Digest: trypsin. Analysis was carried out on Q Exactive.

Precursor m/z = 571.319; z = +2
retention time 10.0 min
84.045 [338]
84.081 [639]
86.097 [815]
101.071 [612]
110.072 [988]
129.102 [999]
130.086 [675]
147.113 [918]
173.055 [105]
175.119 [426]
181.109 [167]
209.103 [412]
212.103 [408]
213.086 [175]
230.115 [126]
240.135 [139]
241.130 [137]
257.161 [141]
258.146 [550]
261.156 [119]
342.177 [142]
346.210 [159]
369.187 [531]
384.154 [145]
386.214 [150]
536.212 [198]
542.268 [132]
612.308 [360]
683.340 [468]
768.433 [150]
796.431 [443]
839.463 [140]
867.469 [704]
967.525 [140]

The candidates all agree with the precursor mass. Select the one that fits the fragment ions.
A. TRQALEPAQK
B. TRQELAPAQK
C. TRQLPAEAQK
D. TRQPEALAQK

Answer D: TRQPEALAQK. The b and y ions that match come to 5 for A, 5 for B, 5 for C and 8 for D.

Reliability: near certain, 98%
Marked peaks: 84.045 Imm-E-H2O | 84.081 Imm-K-NH3 | 86.097 Imm-L/I | 101.071 Imm-Q | 129.102 y1-H2O | 130.086 y1-NH3 | 147.113 y1 | 241.130 b2-NH3 | 257.161 y2-H2O | 258.146 y2-NH3 | 342.177 b6²⁺ | 346.210 y3 | 369.187 b3-NH3 | 386.214 b3 | 612.308 b5 | 683.340 b6 | 768.433 a7 | 796.431 b7 | 867.469 b8